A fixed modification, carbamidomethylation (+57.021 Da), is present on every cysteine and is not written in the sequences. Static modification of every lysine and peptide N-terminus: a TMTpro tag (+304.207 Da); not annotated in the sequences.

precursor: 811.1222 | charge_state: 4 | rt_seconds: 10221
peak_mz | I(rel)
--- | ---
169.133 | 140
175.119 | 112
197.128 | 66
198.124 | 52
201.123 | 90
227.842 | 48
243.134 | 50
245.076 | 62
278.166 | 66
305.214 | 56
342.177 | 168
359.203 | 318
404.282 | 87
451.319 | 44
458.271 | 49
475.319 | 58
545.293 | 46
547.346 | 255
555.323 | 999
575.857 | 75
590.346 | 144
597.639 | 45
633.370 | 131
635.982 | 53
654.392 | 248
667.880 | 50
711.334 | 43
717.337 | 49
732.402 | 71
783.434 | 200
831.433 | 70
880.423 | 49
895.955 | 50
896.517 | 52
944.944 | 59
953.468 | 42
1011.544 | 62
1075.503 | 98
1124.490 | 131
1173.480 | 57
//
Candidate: VADAKGDS[+79.9663]ES[+79.9663]EEDEDLEVPVPSR (0.99)
Calculated mass: 3240.4609 Da; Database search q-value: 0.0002; Neutral mass: 3240.460 Da; Residues the ladder does not order: A4-K5, S8-E14, P21-S22
Marked peaks: y1 = 175.119 | y3 = 359.203 | y4 = 458.271 | y5 = 555.323 | y5++ = 278.166 | y6 = 654.392 | y7 = 783.434 | y8 = 896.517 | y9 = 1011.544 | b1 = 404.282 | b2 = 475.319 | b3 = 590.346 | b5++ = 547.346 | b6++ = 575.857 | b7++ = 633.370 | b15++ = 1173.480 | y3-NH3 = 342.177 | b8-H3PO4++ = 667.880 | b9-H3PO4++ = 732.402 | b11-H3PO4++ = 880.423 | b12-H3PO4++ = 944.944 | b15-H3PO4++ = 1124.490 | int(VP-CO) = 169.133 | int(VP) = 197.128 | int(LE) = 243.134 | int(ED) = 245.076 | whole tag = 305.214

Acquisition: Taxon: Homo sapiens. The study identifies TBK1 phosphorylation targets linked to ALS/FTD by comparing isogenic induced pluripotent stem cell lines with different TBK1 genotypes, both as proliferating stem cells and as induced excitatory neurons. Samples were multiplexed with TMTpro 18-plex labels and analysed by phosphoproteomics normalised to protein abundance. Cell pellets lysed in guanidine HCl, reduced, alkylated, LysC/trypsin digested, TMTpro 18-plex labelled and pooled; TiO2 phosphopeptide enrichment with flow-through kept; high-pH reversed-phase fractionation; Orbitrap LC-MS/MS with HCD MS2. Conditions of this sample: method: TMTpro 18-plex, Orbitrap HCD MS2. Digestion enzyme: trypsin. Spectra were acquired by HCD fragmentation.